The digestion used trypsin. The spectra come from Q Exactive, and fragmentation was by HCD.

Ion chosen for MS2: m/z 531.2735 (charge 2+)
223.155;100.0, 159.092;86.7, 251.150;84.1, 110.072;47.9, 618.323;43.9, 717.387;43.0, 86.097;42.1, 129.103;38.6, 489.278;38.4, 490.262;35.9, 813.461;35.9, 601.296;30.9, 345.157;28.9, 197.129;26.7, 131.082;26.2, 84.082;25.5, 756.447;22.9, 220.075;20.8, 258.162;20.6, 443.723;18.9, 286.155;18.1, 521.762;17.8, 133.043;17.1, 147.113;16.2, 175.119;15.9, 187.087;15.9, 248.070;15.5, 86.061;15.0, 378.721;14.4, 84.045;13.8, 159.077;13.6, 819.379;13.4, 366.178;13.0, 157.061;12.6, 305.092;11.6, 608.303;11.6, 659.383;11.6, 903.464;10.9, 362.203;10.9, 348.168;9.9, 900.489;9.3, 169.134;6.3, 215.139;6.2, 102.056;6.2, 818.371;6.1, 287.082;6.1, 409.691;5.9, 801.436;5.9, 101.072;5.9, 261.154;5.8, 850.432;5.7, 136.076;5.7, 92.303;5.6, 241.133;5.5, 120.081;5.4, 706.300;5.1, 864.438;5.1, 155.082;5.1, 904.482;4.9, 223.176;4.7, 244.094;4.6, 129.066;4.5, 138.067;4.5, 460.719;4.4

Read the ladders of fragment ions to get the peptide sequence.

The precursor m/z of 531.2735 at charge 2+ translates to a neutral mass of 1060.532 Da.

y ions: C-terminus first, starting mass water plus a proton (19.018):
y1 147.113: +128.095 = K
y ion 261.154: +114.041 = possibly N, or G + G
y ion 362.203: +101.049 = T
y ion 490.262: +128.059 = a gap consistent with Q, or A + G
y ion 618.323: +128.061 = Q
y ion 717.387: +99.064 = V
y ion 903.464: +186.077 = W
MH+ exceeds the last y ion by 158.08, corresponding to a gap consistent with A + S, or G + T

Reading from the N-terminal end, the b series starts at a proton (1.007):
b2 159.077: +158.070 = a gap consistent with A + S, or G + T
b3 345.157: +186.080 = W

That gives <gap 158.070>WVQ<gap 128.059>T<gap 114.041>K; these steps do not settle the rest.

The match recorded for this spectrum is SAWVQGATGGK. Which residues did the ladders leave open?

158.070: SA, 158.069 by calculation
128.059: GA, 128.059 by calculation
114.041: GG, 114.043 by calculation
Total: 1060.530 Da calculated, 1060.532 Da from the precursor.

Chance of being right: 99%
Assigned peaks:
147.113 → y1
261.154 → y3
362.203 → y4
490.262 → y6
618.323 → y7
717.387 → y8
903.464 → y9
159.077 → b2
345.157 → b3
129.103 → y1-H2O
601.296 → y7-NH3
443.723 → y9-NH3++
131.082 → a2
84.045 → immonium Q-NH3
84.082 → immonium K-NH3
101.072 → immonium Q
159.092 → immonium W